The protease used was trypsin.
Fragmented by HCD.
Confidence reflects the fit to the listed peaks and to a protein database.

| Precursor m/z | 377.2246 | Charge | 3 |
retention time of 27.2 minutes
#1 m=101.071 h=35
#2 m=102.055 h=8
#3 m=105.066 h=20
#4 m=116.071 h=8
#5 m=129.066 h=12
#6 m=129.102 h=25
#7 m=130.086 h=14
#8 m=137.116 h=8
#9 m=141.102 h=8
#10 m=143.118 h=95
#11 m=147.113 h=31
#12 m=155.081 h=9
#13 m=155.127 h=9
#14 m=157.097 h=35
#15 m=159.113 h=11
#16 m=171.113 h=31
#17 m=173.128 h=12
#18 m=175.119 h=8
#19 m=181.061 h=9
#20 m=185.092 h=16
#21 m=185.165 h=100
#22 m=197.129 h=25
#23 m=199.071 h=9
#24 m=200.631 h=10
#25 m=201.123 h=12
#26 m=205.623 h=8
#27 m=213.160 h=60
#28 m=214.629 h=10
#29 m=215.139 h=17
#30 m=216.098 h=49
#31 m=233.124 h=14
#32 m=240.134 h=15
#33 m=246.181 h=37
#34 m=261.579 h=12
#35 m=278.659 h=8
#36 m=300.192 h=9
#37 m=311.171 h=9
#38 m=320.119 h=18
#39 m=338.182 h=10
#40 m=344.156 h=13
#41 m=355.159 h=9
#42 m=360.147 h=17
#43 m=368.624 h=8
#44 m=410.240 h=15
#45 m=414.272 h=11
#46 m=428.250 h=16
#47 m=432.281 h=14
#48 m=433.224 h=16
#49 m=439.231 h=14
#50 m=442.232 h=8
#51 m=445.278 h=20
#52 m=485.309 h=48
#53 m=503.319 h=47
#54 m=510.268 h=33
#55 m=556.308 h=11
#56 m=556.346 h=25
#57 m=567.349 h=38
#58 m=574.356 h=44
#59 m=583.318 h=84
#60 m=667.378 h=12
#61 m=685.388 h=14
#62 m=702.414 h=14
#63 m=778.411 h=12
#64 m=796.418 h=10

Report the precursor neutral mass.
M = (m/z − 1.00728) × 3 = 1128.652 Da.

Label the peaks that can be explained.
y1 +K at 147.113 | y2 +V at 246.181 | y3^2+ +V at 173.128 | y4 +S at 432.281 | y5 +A at 503.319 | y6 +A at 574.356 | y7 +Q at 702.414 | b2 +VL at 213.160 | b3 +S at 300.192 | b4 +Q at 428.250 | b5 +Q at 556.308 | y1-H2O at 129.102 | y1-NH3 at 130.086 | y4-H2O at 414.272 | y5-H2O at 485.309 | y6-H2O at 556.346 | y7-NH3 at 685.388 | b4-H2O at 410.240 | a2 at 185.165 | SQQ internal at 344.156 | immonium Q at 101.071

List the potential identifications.
VLSQQAASVVK
ID confidence: high
Next best: none close